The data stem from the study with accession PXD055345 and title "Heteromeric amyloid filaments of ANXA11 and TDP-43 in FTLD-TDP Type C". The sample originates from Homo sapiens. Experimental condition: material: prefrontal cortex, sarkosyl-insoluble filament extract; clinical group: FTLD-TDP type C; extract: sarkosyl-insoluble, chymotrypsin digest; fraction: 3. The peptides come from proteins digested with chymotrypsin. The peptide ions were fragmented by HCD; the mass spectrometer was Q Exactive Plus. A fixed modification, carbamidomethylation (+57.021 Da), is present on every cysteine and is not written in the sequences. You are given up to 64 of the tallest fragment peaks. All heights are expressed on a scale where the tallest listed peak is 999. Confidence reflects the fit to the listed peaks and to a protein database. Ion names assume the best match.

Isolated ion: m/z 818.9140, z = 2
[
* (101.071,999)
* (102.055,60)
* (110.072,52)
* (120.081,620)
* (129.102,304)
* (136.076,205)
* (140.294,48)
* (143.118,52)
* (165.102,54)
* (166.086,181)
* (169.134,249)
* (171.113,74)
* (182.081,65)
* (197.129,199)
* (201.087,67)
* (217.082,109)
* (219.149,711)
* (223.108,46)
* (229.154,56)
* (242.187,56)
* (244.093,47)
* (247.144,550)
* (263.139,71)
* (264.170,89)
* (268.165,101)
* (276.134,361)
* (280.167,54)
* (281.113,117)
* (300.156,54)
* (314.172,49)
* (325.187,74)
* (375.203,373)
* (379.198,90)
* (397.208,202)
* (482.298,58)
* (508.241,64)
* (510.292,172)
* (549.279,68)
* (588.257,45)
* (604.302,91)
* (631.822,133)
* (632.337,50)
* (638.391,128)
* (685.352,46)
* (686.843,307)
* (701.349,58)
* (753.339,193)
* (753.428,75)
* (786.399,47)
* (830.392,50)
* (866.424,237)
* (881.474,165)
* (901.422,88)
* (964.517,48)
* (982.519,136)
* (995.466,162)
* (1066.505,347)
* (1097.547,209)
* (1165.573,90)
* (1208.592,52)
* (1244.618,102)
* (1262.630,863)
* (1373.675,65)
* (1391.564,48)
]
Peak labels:
- 101.07: immonium Q
- 102.06: immonium E
- 120.08: immonium F
- 143.12: int(VA-CO)
- 166.09: y1
- 169.13: int(PV-CO)
- 171.11: int(VA)
- 197.13: int(PV)
- 201.09: int(AE)
- 217.08: int(TD)
- 219.15: a2
- 242.19: int(LK)
- 244.09: int(DQ)
- 247.14: b2
- 268.17: int(PVA)
- 276.13: int(FQ)
- 281.11: y2
- 300.16: int(VAE)
- 314.17: int(AEL)
- 325.19: int(QPV)
- 375.20: b3
- 397.21: int(PVAE)
- 510.29: int(PVAEL)
- 631.82: y11++
- 638.39: int(PVAELK)
- 686.84: y12-H2O++
- 753.34: y6
- 866.42: y7
- 995.47: y8
- 1066.51: y9
- 1165.57: y10
- 1244.62: y11-H2O
- 1262.63: y11
Sequence: VFQPVAELKDQTDF
Match probability: 99%
Modified residues: none; Monoisotopic mass: 1635.8144 Da; Mass error: -0.6 ppm; Explained intensity: 76%; Bonds covered: 9 of 13; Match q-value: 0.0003; Neutral mass: 1635.813 Da; Order taken from the database: V1-F2, K9-T12